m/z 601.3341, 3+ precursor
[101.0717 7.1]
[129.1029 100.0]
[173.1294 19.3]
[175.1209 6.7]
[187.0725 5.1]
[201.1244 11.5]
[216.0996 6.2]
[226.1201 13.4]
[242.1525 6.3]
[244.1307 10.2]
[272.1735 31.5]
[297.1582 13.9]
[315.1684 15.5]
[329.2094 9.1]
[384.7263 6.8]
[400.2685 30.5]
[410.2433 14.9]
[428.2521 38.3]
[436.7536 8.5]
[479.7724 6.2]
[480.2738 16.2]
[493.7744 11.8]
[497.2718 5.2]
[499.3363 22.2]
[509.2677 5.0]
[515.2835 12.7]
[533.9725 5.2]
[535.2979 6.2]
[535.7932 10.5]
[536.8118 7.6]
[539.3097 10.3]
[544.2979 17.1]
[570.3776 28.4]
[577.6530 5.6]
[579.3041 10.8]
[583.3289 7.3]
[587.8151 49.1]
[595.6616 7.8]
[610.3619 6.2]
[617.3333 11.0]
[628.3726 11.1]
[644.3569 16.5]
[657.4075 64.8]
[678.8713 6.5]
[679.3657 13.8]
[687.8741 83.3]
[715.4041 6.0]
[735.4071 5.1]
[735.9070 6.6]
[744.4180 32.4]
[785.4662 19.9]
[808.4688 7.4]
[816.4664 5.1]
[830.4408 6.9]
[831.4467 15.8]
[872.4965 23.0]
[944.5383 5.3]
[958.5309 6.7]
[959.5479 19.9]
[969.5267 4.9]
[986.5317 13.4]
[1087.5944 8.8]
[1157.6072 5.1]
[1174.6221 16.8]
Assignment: ADKISISTNSQSAVKPR, secure
Modified residues: none | Chemical formula: C75H132N24O27 | Calculated mass: 1800.9694 Da | Precursor mass error: +6.2 ppm | Intensity explained: 75% | Backbone bonds with an ion: 16 of 16 | Protein match: AIPR protein (C3Y92_08610, A0A4P6HK60) | Position in protein: 325-341 | Neutral mass: 1800.980 Da
Labelled peaks: 175.12 -> y1; 272.17 -> y2; 400.27 -> y3; 499.34 -> y4; 570.38 -> y5; 657.41 -> y6; 329.21 -> y6++; 785.47 -> y7; 872.50 -> y8; 436.75 -> y8++; 493.77 -> y9++; 1087.59 -> y10; 544.30 -> y10++; 1174.62 -> y11; 587.82 -> y11++; 644.36 -> y12++; 687.87 -> y13++; 744.42 -> y14++; 808.47 -> y15++; 539.31 -> y15+++; 577.65 -> y16+++; 187.07 -> b2; 315.17 -> b3; 428.25 -> b4; 515.28 -> b5; 628.37 -> b6; 715.40 -> b7; 509.27 -> b10++; 384.73 -> y7-NH3++; 969.53 -> y9-NH3; 535.30 -> y10-H2O++; 1157.61 -> y11-NH3; 579.30 -> y11-NH3++; 678.87 -> y13-H2O++; 679.37 -> y13-NH3++; 735.41 -> y14-H2O++; 735.91 -> y14-NH3++; 297.16 -> b3-H2O; 410.24 -> b4-H2O; 497.27 -> b5-H2O; 610.36 -> b6-H2O; 595.66 -> prec-NH3+++; 173.13 -> internal-IS-CO; 201.12 -> internal-IS; 216.10 -> internal-TN; 244.13 -> internal-DK; 101.07 -> Q immonium

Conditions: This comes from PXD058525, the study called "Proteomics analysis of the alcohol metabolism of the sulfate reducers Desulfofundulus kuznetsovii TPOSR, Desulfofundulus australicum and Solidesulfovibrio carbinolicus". The sample: material: cells; genotype: wild type; treatment: electron donor: ethanol; dose: 20 mM; medium: sulfate basal medium with cobalt and vitamin B12; time: mid-exponential phase. Digested with trypsin. Fragmentation by HCD; spectra measured on Orbitrap Exploris 480.